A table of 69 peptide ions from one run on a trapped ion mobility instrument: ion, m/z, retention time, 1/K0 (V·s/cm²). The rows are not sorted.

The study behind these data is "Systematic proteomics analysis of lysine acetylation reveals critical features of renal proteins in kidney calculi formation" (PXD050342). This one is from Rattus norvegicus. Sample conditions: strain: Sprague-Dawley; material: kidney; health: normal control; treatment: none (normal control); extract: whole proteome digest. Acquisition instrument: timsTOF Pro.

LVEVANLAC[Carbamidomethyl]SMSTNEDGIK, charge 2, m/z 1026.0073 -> 1/K0 1.192, RT 61.3 min
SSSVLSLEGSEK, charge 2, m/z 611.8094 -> 1/K0 0.915, RT 30.3 min
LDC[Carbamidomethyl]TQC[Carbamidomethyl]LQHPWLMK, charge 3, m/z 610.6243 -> 1/K0 0.916, RT 49.6 min
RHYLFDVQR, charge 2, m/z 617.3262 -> 1/K0 0.976, RT 24.6 min
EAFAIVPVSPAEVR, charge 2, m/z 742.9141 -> 1/K0 1.044, RT 67.1 min
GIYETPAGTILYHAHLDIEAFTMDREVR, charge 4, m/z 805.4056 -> 1/K0 1.031, RT 79.1 min
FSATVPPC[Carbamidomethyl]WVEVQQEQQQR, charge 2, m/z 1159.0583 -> 1/K0 1.256, RT 61.5 min
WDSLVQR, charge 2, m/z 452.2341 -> 1/K0 0.805, RT 27.7 min
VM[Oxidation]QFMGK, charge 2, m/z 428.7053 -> 1/K0 0.822, RT 16.0 min
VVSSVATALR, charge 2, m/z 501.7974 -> 1/K0 0.837, RT 28.1 min
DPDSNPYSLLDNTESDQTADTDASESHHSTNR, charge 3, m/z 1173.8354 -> 1/K0 1.099, RT 41.9 min
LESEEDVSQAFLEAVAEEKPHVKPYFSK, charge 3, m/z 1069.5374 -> 1/K0 1.208, RT 73.7 min
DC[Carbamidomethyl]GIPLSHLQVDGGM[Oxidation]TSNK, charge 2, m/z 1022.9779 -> 1/K0 1.179, RT 44.6 min
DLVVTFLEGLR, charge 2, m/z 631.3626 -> 1/K0 0.939, RT 82.9 min
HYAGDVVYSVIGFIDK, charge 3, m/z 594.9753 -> 1/K0 0.927, RT 79.4 min
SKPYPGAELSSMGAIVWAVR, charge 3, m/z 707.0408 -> 1/K0 0.907, RT 76.7 min
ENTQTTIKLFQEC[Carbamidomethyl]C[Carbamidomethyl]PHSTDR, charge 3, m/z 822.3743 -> 1/K0 1.026, RT 35.4 min
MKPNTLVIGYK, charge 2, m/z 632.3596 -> 1/K0 0.960, RT 32.5 min
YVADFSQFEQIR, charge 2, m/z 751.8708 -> 1/K0 1.024, RT 62.1 min
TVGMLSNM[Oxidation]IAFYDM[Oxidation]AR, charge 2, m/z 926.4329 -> 1/K0 1.167, RT 79.4 min
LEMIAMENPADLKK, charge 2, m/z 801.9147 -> 1/K0 1.113, RT 49.4 min
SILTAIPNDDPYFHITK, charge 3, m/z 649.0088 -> 1/K0 0.886, RT 69.1 min
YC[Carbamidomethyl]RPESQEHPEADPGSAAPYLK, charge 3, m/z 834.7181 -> 1/K0 1.015, RT 25.9 min
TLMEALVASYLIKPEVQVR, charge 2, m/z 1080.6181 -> 1/K0 1.358, RT 80.2 min
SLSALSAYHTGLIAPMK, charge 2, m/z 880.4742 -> 1/K0 1.196, RT 58.4 min
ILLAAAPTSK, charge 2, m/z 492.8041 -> 1/K0 0.858, RT 32.5 min
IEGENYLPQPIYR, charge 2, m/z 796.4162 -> 1/K0 1.039, RT 54.1 min
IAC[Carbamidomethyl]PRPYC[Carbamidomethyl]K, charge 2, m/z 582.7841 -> 1/K0 0.942, RT 10.4 min
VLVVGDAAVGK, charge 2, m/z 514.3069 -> 1/K0 0.879, RT 33.8 min
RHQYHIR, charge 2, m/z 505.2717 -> 1/K0 0.883, RT 6.3 min
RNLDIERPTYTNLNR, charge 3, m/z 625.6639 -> 1/K0 0.938, RT 28.2 min
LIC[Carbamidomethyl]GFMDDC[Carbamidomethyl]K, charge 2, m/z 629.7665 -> 1/K0 0.963, RT 43.3 min
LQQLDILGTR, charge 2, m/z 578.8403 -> 1/K0 0.904, RT 52.8 min
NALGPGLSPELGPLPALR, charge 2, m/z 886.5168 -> 1/K0 1.146, RT 78.3 min
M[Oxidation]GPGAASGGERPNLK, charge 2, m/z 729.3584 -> 1/K0 1.021, RT 9.3 min
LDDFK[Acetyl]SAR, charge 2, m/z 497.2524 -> 1/K0 0.844, RT 32.3 min
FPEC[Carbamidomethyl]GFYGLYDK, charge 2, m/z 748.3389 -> 1/K0 1.029, RT 60.9 min
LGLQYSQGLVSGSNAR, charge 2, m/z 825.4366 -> 1/K0 1.091, RT 45.2 min
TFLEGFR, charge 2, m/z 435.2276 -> 1/K0 0.782, RT 47.6 min
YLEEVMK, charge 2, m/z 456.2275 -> 1/K0 0.837, RT 28.1 min
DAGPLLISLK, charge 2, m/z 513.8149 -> 1/K0 0.869, RT 65.2 min
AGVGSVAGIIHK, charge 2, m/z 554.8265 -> 1/K0 0.947, RT 22.3 min
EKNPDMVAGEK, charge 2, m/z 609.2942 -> 1/K0 0.921, RT 8.3 min
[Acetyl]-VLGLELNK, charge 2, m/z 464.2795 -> 1/K0 0.838, RT 42.5 min
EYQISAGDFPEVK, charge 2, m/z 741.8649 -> 1/K0 1.061, RT 52.7 min
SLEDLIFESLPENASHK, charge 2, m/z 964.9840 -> 1/K0 1.234, RT 79.2 min
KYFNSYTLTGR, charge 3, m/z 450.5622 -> 1/K0 0.766, RT 30.2 min
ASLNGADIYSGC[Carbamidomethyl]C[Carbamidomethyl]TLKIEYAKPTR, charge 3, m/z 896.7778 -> 1/K0 1.149, RT 47.7 min
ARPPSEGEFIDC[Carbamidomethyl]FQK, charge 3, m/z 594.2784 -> 1/K0 0.803, RT 38.3 min
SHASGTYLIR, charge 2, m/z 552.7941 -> 1/K0 0.917, RT 16.2 min
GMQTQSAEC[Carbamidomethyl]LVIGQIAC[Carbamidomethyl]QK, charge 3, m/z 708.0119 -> 1/K0 0.988, RT 60.7 min
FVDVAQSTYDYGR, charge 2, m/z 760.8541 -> 1/K0 1.036, RT 40.4 min
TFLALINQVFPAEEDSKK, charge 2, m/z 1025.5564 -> 1/K0 1.289, RT 79.4 min
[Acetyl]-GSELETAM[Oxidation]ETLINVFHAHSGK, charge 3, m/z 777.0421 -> 1/K0 0.976, RT 80.4 min
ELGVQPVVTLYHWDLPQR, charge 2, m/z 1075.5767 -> 1/K0 1.318, RT 77.0 min
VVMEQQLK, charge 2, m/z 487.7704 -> 1/K0 0.842, RT 18.2 min
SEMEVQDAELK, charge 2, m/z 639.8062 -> 1/K0 0.966, RT 26.4 min
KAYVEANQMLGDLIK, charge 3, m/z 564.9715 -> 1/K0 0.825, RT 60.8 min
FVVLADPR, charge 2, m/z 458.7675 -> 1/K0 0.846, RT 41.2 min
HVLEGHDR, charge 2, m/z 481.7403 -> 1/K0 0.871, RT 6.3 min
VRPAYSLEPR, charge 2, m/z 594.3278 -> 1/K0 0.974, RT 20.3 min
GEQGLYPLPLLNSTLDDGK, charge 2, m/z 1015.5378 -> 1/K0 1.233, RT 79.8 min
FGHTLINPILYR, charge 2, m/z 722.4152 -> 1/K0 1.041, RT 59.5 min
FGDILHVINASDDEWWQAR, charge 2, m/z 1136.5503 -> 1/K0 1.295, RT 79.2 min
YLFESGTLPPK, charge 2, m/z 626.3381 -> 1/K0 0.962, RT 43.8 min
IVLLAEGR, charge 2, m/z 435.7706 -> 1/K0 0.826, RT 37.6 min
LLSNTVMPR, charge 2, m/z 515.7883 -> 1/K0 0.864, RT 33.1 min
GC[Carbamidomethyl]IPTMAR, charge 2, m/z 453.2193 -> 1/K0 0.818, RT 21.5 min
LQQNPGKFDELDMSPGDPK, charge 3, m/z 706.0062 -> 1/K0 0.919, RT 40.4 min